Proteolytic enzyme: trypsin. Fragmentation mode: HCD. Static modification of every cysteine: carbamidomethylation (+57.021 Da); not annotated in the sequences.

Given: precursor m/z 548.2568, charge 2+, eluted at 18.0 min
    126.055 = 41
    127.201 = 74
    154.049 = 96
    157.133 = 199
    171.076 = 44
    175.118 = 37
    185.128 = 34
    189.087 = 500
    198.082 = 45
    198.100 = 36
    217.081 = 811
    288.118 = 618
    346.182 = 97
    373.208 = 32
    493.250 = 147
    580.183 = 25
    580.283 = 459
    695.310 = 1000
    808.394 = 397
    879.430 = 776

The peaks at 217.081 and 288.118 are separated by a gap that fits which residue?
The gap is 71.037, which matches alanine (A), residue mass 71.037.

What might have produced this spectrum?
* SEAIDSFGNR (confidence 99%)

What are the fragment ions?
mz,ion
175.12,y1
346.18,y3
493.25,y4
580.28,y5
695.31,y6
808.39,y7
879.43,y8
217.08,b2
288.12,b3
189.09,a2
157.13,int AI-CO
185.13,int AI

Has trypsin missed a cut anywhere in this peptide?
No.